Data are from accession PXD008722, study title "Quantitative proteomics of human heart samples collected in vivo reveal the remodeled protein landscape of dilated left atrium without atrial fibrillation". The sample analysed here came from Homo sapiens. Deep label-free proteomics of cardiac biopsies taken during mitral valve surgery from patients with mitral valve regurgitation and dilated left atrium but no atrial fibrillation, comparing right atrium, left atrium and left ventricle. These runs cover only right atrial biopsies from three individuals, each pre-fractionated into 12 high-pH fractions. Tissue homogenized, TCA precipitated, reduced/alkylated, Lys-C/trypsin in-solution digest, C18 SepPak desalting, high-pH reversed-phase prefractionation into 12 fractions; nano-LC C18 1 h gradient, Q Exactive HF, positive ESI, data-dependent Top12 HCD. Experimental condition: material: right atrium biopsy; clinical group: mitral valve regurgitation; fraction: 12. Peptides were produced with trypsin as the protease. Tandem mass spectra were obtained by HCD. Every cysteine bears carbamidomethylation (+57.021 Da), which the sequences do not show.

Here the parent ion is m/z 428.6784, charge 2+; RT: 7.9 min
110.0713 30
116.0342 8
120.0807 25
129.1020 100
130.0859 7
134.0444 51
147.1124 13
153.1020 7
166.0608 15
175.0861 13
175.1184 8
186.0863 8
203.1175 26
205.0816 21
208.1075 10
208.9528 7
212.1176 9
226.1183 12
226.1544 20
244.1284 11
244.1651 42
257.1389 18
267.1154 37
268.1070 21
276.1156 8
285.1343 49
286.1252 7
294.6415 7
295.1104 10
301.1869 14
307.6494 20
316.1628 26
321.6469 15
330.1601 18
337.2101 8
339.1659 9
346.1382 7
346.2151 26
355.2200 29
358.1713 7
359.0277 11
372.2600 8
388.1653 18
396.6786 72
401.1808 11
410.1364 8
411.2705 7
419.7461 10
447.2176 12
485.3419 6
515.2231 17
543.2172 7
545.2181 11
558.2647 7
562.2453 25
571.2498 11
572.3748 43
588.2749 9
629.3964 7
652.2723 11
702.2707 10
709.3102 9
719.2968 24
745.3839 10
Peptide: M(+15.99)FDKNAD
How sure: 98%
Molecular formula: C35H53N9O14S; Calculated monoisotopic mass: 855.3433 Da; Mass error: -1.2 ppm; Matched intensity: 28%; Bonds covered: 5 of 6; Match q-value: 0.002; Precursor neutral mass: 855.342 Da; Specificity: one end was not made by the enzyme; Order taken from the database: K4-N5
Ion assignments: 116.0342 -> y1-H2O, 120.0807 -> imm(F), 134.0444 -> y1, 205.0816 -> y2, 267.1154 -> a2, 295.1104 -> b2, 346.1382 -> b3-CH4SO, 396.6786 -> p-CH4SO 2+, 410.1364 -> b3, 447.2176 -> y4, 545.2181 -> y5-NH3, 562.2453 -> y5, 588.2749 -> b5-CH4SO, 652.2723 -> b5, 709.3102 -> y6